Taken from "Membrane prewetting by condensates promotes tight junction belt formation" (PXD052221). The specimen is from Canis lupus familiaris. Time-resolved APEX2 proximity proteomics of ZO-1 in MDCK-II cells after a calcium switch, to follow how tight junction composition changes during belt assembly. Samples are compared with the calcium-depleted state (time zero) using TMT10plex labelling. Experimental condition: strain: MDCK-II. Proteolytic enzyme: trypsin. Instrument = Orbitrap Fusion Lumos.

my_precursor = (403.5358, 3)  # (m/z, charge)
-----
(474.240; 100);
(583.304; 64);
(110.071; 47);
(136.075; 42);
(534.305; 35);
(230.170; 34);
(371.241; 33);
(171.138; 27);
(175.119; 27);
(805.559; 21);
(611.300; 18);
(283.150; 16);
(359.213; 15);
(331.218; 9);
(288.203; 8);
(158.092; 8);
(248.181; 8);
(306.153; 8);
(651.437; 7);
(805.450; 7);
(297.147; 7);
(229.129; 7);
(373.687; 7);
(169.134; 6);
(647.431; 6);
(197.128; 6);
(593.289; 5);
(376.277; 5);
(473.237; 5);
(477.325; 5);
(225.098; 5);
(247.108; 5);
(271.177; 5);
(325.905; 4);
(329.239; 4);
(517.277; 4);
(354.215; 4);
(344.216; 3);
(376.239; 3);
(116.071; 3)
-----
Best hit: [+229.1629]-EDHYM[+15.9949]LR [98%]
Modifications: a TMT 6/10/11-plex tag on the N-terminus and oxidation on M5 | Formula: C49[13C]4H82N13[15N]O16S | Calculated monoisotopic mass: 1207.5858 Da | Mass error: -0.2 ppm | Share of listed intensity explained: 73% | Protein match: Integrin beta (ITGB4, A0A8C0M6I2) | Residues: 760-766 | Residues whose order the peaks leave open: Y4-M5
Explained peaks: 110.071 Imm-H, 136.075 Imm-Y, 158.092 y1-NH3, 175.119 y1, 230.170 intact tag, 271.177 y2-NH3, 288.203 y2, 297.147 b3-H2O^2, 306.153 b3^2, 331.218 a1, 359.213 b1, 371.241 y3-CH4SO, 474.240 b2, 534.305 y4-CH4SO, 583.304 a3, 593.289 b3-H2O, 611.300 b3